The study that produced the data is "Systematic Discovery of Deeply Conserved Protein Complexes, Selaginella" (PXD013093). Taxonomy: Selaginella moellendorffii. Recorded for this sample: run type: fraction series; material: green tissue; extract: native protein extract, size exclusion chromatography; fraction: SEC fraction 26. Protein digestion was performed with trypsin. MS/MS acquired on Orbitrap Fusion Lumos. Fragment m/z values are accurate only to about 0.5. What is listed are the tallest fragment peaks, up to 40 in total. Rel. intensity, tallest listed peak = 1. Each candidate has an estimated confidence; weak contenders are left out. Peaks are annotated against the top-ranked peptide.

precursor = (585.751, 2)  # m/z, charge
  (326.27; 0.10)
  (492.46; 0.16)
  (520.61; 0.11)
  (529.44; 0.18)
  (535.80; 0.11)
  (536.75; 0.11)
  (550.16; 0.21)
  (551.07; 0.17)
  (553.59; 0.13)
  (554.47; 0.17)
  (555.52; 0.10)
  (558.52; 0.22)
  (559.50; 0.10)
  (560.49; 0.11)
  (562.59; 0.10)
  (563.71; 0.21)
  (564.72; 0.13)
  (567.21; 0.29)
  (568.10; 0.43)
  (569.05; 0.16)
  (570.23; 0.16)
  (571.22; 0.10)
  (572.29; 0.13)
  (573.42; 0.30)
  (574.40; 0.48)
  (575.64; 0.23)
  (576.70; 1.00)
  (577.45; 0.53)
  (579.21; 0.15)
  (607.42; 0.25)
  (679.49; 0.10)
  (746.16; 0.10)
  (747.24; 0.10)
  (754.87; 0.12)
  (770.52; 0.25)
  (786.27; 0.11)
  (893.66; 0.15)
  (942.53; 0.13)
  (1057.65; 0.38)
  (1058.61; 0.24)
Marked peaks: 492.46: y4+ | 607.42: y5+ +D | 770.52: y6+ +Y | 942.53: y8+ +GD | 1057.65: y9+ +N(+0.98) | 529.44: y9++ | 679.49: b6+ | 576.70: prec-H2O++ | 1058.61: y9+ M+1
Assignment: IN(+0.98)GDYDSETR (secure)
Calculated monoisotopic mass: 1169.4837 Da; Share of listed intensity explained: 32%; Neutral mass: 1169.487 Da